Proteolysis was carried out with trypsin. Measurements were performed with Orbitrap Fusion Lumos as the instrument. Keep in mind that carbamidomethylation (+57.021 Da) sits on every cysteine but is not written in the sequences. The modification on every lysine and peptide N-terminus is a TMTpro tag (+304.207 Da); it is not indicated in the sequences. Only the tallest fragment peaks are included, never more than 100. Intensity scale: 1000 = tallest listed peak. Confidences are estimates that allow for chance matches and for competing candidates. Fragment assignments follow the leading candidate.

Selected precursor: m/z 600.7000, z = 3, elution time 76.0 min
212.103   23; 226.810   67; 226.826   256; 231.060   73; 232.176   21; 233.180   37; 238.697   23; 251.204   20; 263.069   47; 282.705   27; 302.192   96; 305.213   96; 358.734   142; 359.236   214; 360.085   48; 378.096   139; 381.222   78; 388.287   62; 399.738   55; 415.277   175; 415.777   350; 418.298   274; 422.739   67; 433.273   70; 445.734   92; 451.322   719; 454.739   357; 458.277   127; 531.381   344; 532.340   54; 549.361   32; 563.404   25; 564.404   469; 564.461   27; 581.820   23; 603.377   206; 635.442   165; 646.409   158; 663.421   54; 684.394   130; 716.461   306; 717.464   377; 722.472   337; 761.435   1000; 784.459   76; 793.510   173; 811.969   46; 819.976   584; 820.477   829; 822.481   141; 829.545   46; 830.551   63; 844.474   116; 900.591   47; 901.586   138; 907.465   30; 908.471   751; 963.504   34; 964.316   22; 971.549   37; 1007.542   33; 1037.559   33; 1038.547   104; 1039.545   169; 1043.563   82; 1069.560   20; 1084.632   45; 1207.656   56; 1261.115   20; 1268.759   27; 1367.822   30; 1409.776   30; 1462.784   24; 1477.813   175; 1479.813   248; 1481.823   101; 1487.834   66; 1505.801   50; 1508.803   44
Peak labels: 451.322 y1 +K; 971.549 y7; 1084.632 y8 +L; 1268.759 y10 +AI; 1367.822 y11 +V; 433.273 b1 +Q; 532.340 b2 +V; 603.377 b3 +A; 716.461 b4 +I; 829.545 b5 +L; 900.591 b6 +A; 305.213 whole tag
Suggested sequence: QVAILAVAGAEK, carrying a sodium ion in place of a proton (+21.982 Da) at an undetermined site
Probability: 40%
Also possible: other [60%]